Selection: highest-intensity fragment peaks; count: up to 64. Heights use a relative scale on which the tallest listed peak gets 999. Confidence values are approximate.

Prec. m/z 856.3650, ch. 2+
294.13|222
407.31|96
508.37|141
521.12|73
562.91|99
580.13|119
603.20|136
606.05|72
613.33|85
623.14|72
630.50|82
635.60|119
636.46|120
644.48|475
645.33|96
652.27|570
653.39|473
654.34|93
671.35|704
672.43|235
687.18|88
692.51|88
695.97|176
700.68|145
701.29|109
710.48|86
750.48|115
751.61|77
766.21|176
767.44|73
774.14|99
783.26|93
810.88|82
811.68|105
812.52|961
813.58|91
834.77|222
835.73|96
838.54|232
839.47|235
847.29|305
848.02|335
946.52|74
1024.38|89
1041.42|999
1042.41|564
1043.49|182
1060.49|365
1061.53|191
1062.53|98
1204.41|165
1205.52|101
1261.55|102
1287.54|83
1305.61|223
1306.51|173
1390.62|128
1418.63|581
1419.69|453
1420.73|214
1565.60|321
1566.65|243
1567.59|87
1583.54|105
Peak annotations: y2 at 294.13 | y3 at 407.31 | y4 at 508.37 | y5 at 671.35 | y7 at 946.52 | y8 at 1060.49 | b5 at 652.27 | b6 at 766.21 | b8 at 1041.42 | b8²⁺ at 521.12 | b9 at 1204.41 | b10 at 1305.61 | b11 at 1418.63 | b12 at 1565.60 | b8-NH3 at 1024.38 | b10-H2O at 1287.54 | a11 at 1390.62 | p-H2O²⁺ at 847.29 | y5 iso1 at 672.43 | b8 iso1 at 1042.41 | y8 iso1 at 1061.53 | b9 iso1 at 1205.52 | b10 iso1 at 1306.51 | b11 iso1 at 1419.69 | b12 iso1 at 1566.65
Putative peptide: YGRC[+57.0215]DNC[+57.0215]DYTLFK [firm, 99%]
PTMs: carbamidomethylation on C4 and carbamidomethylation on C7
Formula: C73H106N20O24S2
Monoisotopic mass: 1710.7130 Da
Mass error: +1.4 ppm
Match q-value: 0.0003
Measured neutral mass: 1710.715 Da

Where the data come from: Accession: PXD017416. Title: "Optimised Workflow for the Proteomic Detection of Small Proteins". Organism(s): Bacillus subtilis subsp. subtilis str. 168. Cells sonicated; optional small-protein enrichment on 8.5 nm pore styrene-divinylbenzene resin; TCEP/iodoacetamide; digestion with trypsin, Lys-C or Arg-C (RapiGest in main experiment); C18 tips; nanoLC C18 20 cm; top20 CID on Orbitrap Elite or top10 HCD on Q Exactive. The sample: strain: 168 trp+; material: cells (intracellular proteins); extract: Lys-C digest; method: LTQ Orbitrap Elite, CID. The digestion used trypsin. Which fragmentation method? CID. Fragment masses are of low resolution, good to about 0.5 m/z.